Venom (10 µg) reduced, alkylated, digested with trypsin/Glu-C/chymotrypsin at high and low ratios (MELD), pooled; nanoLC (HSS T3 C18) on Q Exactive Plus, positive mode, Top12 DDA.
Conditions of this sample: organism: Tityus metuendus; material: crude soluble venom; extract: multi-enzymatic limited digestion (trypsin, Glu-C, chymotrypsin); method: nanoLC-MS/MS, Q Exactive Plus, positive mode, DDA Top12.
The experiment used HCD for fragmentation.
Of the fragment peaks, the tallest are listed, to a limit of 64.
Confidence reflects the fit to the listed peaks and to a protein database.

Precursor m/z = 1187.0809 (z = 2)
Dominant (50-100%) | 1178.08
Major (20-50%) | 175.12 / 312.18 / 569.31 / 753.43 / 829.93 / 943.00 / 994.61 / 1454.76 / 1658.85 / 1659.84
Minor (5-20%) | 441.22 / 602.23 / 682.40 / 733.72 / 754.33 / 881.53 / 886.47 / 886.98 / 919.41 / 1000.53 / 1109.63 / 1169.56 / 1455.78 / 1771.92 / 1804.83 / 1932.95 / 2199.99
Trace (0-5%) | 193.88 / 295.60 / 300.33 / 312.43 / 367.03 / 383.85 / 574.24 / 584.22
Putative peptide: EEDDLLGFSEEDLKAIKEHR [very strong, 99%]
Modifications: none; Elemental formula: C102H161N27O38; Error: -1.0 ppm; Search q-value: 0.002
Ions assigned: 175.12: y1; 312.18: y2; 441.22: y3; 569.31: y4; 682.40: y5; 753.43: y6; 881.53: y7; 994.61: y8; 1109.63: y9; 1454.76: y12; 1658.85: y14; 829.93: y14++; 1771.92: y15; 886.47: y15++; 943.00: y16++; 1000.53: y17++; 602.23: b5; 919.41: b8; 1804.83: b16; 1932.95: b17; 584.22: b5-H2O; 754.33: b7-H2O; 574.24: a5; 1178.08: prec-H2O++; 886.98: y15++ M+1